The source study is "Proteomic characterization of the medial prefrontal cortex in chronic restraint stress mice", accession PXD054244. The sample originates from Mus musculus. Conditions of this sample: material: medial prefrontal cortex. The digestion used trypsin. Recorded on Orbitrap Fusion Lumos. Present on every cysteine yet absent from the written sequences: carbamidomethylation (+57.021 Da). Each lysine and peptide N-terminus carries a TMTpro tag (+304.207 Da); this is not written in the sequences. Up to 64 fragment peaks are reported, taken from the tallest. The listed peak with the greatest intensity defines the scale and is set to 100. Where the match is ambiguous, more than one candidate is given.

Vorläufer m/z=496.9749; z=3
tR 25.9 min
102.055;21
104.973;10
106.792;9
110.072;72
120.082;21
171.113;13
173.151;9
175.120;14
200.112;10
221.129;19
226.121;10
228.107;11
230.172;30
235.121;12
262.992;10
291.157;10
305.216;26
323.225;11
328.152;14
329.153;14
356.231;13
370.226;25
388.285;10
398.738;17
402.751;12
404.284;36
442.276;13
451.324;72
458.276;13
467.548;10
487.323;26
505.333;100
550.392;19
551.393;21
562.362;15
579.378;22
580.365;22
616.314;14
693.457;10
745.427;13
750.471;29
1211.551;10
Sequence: VTPHGLEK (confidence 99%)
Elemental formula: C55[13C]14H115N13[15N]4O18 | Calculated mass: 1487.8957 Da | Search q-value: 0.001 | Neutral mass: 1487.903 Da
Peak annotations: 451.324 = y1, 580.365 = y2, 693.457 = y3, 750.471 = y4, 404.284 = b1, 505.333 = b2, 370.226 = b4(2+), 398.738 = b5(2+), 487.323 = b2-H2O, 171.113 = internal GL, 235.121 = internal PH, 102.055 = imm(E), 110.072 = imm(H), 305.216 = cleaved tag